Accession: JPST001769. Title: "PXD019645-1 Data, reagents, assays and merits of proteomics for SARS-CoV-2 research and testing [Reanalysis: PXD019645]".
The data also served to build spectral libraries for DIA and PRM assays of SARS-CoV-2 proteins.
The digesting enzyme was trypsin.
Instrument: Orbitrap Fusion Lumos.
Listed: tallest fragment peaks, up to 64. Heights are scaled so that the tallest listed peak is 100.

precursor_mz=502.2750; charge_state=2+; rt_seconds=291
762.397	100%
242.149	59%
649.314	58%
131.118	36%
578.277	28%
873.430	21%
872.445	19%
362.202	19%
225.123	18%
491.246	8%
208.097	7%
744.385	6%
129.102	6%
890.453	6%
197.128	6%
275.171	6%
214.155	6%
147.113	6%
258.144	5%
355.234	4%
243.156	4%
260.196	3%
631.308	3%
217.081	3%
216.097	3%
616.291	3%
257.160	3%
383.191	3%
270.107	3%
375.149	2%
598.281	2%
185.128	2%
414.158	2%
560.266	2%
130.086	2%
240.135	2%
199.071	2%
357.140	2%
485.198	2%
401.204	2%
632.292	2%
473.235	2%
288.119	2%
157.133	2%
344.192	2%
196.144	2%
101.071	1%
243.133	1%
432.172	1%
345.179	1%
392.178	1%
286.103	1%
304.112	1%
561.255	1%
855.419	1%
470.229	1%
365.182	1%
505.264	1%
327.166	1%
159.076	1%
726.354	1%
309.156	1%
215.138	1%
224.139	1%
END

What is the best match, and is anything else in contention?
1. LQIASESQK (99%)

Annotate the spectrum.
Imm-Q 101.071
y1-H2O 129.102
y1-NH3 130.086
y1 147.113
int IA-CO 157.133
int AS 159.076
int IA 185.128
int SE-H2O 199.071
a2 214.155
int SQ 216.097
int SE 217.081
b2-H2O 224.139
b2-NH3 225.123
b2 242.149
y2-H2O 257.160
y2-NH3 258.144
int ASE-H2O 270.107
y2 275.171
int SES-H2O 286.103
int ASE 288.119
int SES 304.112
y3-H2O 344.192
y3-NH3 345.179
b3 355.234
y3 362.202
int ASES 375.149
int IASE 401.204
int SESQ 432.172
y4-H2O 473.235
y4 491.246
y5-H2O 560.266
y5-NH3 561.255
y5 578.277
y6-H2O 631.308
y6-NH3 632.292
y6 649.314
y7-H2O 744.385
y7 762.397
y8-H2O 872.445
y8-NH3 873.430
y8 890.453

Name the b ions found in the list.
b2 and b3.

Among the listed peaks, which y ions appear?
y1, y2, y3, y4, y5, y6, y7 and y8.

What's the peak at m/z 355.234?
At m/z 355.234 the ion is b3, which denotes the first 3 residues (LQI), charge 1+.